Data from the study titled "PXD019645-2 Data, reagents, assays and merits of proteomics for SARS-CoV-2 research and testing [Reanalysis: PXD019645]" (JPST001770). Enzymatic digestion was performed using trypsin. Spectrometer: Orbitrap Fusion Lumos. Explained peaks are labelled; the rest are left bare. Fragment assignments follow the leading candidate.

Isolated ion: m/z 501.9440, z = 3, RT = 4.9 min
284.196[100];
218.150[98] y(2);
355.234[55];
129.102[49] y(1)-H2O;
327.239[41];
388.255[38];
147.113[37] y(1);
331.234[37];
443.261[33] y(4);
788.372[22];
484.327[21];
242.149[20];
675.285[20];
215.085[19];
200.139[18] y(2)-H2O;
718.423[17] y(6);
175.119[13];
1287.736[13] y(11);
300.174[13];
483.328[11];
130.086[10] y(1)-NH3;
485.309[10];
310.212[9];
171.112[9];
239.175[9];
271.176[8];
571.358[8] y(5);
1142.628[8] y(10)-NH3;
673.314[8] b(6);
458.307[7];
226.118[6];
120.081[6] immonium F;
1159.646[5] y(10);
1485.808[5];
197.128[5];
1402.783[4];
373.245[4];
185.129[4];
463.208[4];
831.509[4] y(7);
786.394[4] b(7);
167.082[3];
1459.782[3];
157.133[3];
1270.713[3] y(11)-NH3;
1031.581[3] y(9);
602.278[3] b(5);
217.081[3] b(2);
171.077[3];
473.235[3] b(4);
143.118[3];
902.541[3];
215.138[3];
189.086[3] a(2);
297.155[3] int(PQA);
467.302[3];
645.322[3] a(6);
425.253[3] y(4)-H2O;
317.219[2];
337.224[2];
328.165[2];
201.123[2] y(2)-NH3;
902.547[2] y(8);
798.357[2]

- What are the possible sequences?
  TDKQEALFKPQAK
Estimated probability: 99%

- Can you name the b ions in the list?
  b2, b4, b5, b6 and b7.